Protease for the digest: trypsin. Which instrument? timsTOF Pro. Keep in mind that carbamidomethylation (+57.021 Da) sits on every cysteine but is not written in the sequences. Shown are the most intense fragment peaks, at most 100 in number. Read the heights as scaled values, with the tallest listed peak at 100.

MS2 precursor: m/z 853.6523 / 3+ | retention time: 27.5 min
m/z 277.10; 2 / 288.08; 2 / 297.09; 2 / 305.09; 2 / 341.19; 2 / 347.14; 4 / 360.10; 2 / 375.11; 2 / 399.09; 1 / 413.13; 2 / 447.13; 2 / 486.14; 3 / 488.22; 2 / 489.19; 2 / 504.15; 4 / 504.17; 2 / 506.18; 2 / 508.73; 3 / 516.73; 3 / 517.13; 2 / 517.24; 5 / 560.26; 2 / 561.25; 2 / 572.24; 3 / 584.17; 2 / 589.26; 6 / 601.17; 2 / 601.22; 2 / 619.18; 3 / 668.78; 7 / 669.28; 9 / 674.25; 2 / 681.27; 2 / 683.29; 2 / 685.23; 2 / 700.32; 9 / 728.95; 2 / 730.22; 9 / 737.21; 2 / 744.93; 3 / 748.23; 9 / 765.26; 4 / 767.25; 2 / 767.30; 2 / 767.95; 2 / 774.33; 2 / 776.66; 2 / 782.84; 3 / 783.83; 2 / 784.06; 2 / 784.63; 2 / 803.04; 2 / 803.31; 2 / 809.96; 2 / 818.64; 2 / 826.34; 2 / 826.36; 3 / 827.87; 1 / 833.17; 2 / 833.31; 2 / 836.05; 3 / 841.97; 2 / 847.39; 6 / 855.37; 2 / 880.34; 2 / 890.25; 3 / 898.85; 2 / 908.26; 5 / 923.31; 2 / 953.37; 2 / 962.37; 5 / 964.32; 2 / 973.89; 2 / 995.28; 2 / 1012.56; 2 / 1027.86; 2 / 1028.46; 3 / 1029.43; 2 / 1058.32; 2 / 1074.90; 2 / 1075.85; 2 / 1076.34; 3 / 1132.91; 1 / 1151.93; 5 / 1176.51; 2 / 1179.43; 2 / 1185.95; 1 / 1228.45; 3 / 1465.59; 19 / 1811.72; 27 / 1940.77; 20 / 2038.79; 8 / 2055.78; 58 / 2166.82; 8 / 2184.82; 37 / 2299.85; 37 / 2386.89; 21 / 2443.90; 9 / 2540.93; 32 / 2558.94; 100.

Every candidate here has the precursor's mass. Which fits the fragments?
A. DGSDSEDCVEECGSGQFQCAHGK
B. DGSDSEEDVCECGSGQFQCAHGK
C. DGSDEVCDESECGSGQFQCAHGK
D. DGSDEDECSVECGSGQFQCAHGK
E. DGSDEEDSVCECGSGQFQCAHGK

D fits best. Matched b and y ion counts: 14 for A, 14 for B, 17 for C, 24 for D and 18 for E.

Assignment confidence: almost certain
Fragment matches:
  341.19 y3
  700.32 y6
  847.39 y7
  488.22 y8^2
  516.73 y9^2
  560.26 y10^2
  1176.51 y11
  668.78 y12^2
  1465.59 y13
  782.84 y14^2
  826.34 y15^2
  1811.72 y16
  1940.77 y17
  2055.78 y18
  2184.82 y19
  2299.85 y20
  2386.89 y21
  2443.90 y22
  375.11 b4
  504.15 b5
  619.18 b6
  748.23 b7
  908.26 b8
  995.28 b9
  683.29 y6-17
  774.33 y14-17^2
  962.37 y17-17^2
  2038.79 y18-17
  2166.82 y19-18
  486.14 b5-18
  601.17 b6-18
  730.22 b7-18
  890.25 b8-18
  1076.34 b10-18
  2558.94 precursor
  347.14 internal CSV
  360.10 internal DED
  447.13 internal SDED
  669.28 y12^2 M+1